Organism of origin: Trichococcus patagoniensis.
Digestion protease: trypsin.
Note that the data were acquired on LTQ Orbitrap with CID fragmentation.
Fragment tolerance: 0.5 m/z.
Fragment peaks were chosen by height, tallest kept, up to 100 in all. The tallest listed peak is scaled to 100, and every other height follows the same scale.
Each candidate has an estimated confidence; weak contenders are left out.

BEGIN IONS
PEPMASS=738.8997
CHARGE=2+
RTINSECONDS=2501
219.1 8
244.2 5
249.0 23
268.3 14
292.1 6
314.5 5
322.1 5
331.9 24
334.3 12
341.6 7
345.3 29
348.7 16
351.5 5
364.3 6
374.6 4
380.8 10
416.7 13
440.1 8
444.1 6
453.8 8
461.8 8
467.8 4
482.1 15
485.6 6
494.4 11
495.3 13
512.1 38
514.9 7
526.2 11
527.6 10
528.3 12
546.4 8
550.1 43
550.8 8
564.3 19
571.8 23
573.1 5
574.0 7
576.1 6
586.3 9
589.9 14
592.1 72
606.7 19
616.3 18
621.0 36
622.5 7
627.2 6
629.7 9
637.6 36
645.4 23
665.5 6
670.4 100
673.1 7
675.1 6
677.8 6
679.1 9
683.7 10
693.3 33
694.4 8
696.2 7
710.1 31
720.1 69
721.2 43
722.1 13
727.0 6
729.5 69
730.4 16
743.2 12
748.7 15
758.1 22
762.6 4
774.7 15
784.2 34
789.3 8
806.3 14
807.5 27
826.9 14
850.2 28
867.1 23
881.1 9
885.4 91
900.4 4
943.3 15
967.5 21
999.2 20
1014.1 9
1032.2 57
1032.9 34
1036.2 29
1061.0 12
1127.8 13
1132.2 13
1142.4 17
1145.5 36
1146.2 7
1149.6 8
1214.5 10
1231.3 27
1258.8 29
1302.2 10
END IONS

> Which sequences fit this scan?
AM(ox)LLFTNPIDVAR
Estimated probability: 99%

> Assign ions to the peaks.
* 345.3 = y3
* 670.4 = y6
* 784.2 = y7
* 885.4 = y8
* 1032.2 = y9
* 1145.5 = y10
* 1258.8 = y11
* 219.1 = b2
* 331.9 = b3
* 592.1 = b5
* 693.3 = b6
* 807.5 = b7
* 574.0 = b5-H2O
* 675.1 = b6-H2O
* 789.3 = b7-H2O
* 1214.5 = b11-NH3
* 564.3 = a5 or y10-H2O²⁺
* 729.5 = p-H2O²⁺
* 694.4 = b6 iso1